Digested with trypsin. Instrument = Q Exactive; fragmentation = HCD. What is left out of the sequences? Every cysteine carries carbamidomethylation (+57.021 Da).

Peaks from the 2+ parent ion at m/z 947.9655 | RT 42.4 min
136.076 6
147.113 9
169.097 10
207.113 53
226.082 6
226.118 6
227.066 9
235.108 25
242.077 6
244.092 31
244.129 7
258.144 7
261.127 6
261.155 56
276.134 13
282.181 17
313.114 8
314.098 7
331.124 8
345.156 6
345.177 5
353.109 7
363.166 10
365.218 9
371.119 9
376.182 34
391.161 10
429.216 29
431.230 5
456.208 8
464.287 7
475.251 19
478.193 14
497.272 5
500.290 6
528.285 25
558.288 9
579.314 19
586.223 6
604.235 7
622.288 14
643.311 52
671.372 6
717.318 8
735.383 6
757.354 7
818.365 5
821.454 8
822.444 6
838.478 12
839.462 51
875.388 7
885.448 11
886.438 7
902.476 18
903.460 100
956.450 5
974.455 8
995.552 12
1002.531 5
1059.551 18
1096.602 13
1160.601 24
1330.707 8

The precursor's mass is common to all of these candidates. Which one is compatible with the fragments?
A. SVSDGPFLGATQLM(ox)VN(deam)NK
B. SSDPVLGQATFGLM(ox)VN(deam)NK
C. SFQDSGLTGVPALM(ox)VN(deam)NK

Selected: C, SFQDSGLTGVPALM(ox)VN(deam)NK.

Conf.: 0.98
Peak labels: y1 = 147.11, int(PA) = 169.10, a2 = 207.11, b2 = 235.11, int(QD) = 244.09, y2-NH3 = 244.13, int(SGL) = 258.14, int(LM(ox)) = 261.13, y2 = 261.16, int(FQ) = 276.13, int(PAL) = 282.18, int(QDS-H2O) = 313.11, int(QDS) = 331.12, b3-H2O = 345.16, b3 = 363.17, y3 = 376.18, int(FQD) = 391.16, int(PALM(ox)) = 429.22, int(ALM(ox)V) = 431.23, y4 = 475.25, b4 = 478.19, int(PALM(ox)V) = 528.29, y5-CH4SO = 558.29, b6-H2O = 604.24, y5 = 622.29, int(PALM(ox)VN(deam)) = 643.31, y6-CH4SO = 671.37, b7-H2O = 717.32, b8-H2O = 818.37, y8-CH4SO = 839.46, b9-H2O = 875.39, y8-NH3 = 886.44, y8 = 903.46, b10-H2O = 974.46, y10-CH4SO = 995.55, y9 = 1002.53, y10 = 1059.55, y11-CH4SO = 1096.60, y11 = 1160.60, y13 = 1330.71